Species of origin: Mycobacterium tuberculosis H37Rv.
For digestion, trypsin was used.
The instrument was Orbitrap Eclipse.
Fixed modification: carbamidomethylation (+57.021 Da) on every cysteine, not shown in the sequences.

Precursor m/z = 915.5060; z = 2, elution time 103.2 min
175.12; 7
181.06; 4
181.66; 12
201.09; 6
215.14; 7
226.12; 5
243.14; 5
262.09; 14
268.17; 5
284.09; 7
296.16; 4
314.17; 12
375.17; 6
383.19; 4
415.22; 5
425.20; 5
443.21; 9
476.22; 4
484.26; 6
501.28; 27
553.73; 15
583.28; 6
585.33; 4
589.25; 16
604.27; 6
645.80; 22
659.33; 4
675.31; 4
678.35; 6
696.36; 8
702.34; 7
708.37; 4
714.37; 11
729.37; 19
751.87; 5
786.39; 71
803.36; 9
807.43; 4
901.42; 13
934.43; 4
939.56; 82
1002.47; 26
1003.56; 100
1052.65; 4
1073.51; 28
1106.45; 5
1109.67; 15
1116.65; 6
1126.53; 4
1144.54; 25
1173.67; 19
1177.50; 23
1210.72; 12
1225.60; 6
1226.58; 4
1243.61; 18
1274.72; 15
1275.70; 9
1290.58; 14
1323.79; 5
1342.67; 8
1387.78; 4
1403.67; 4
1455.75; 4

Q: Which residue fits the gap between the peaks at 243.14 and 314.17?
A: The step is 71.03; alanine (A) has residue mass 71.04 and matches it.

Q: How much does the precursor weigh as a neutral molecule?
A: 1828.997 Da, calculated as (m/z − 1.00728) × 2.

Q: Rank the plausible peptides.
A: ELAELTGIPVVTTLM(+15.99)AR
Chance of being right: 99%
Alternative assignments: none

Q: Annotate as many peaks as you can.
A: 1003.56 = y9, 939.56 = y9-CH4SO, 1173.67 = y11, 1109.67 = y11-CH4SO, 1274.72 = y12, 1210.72 = y12-CH4SO, 314.17 = b3, 714.37 = b7, 443.21 = b4, 696.36 = b7-H2O, 215.14 = a2, 175.12 = y1, 1116.65 = y10, 243.14 = b2, 425.20 = b4-H2O, 1323.79 = y13-CH4SO, 415.22 = a4, 268.17 = GIP internal, 1052.65 = y10-CH4SO, 807.43 = y7, 708.37 = y6, 1387.78 = y13, 296.16 = b3-H2O
Apparently also in the isolation window: NM(+15.99)ITGAAQMDGAILVVAATDGPMPQTR (3+), giving 262.09 = b2, 375.17 = b3, 476.22 = b4, 501.28 = y4, 604.27 = b6, 729.37 = y6, 786.39 = y7, 901.42 = y8, 1002.47 = y9, 1073.51 = y10, 1144.54 = y11, 1177.50 = b12, 1243.61 = y12, 1290.58 = b13, 1342.67 = y13, 1403.67 = b14